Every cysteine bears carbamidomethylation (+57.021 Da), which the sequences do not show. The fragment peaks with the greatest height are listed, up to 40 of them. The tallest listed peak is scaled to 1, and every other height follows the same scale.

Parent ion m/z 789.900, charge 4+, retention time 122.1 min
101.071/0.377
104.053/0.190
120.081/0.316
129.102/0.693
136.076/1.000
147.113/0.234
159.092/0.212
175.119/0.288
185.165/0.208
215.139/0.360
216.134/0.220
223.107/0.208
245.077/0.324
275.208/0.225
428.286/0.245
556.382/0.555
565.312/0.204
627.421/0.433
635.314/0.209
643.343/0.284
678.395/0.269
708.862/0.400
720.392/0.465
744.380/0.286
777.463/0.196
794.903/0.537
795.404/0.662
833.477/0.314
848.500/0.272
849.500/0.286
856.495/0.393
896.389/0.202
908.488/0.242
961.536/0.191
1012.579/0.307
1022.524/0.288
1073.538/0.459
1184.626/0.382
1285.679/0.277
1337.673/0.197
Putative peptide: SKIVEYLQSYDEITAMTGDGVNDAPALKK
Reliability: firm, 99%
Modified residues: none
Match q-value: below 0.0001
Taxon: Mus musculus
Residues whose order the peaks leave open: S1-K2, I3-V4, E5-Y6, S9-I13, G18-D19, G20-V21, N22-D23, P25-L27
Identified fragments:
101.071/0.377 imm. Q
104.053/0.190 imm. M
120.081/0.316 ?
129.102/0.693 y1-H2O
136.076/1.000 imm. Y
147.113/0.234 y1
159.092/0.212 ?
175.119/0.288 ?
185.165/0.208 ?
215.139/0.360 int. IT
216.134/0.220 b2
223.107/0.208 ?
245.077/0.324 int. DE
275.208/0.225 y2
428.286/0.245 b4
556.382/0.555 y5
565.312/0.204 ?
627.421/0.433 y6
635.314/0.209 ?
643.343/0.284 y13(2+)
678.395/0.269 ?
708.862/0.400 y14(2+)
720.392/0.465 b6
744.380/0.286 y15(2+)
777.463/0.196 ?
794.903/0.537 y16(2+)
795.404/0.662 y16(2+) M+1
833.477/0.314 b7
848.500/0.272 ?
849.500/0.286 ?
856.495/0.393 y8
896.389/0.202 ?
908.488/0.242 ?
961.536/0.191 b8
1012.579/0.307 y10
1022.524/0.288 ?
1073.538/0.459 ?
1184.626/0.382 y12
1285.679/0.277 y13
1337.673/0.197 ?

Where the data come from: This one is from Mus musculus. Recorded for this sample: genotype: wild type; material: skeletal muscle; extract: integral membrane fraction (carbonate-extracted); time: adult. The protease used was trypsin.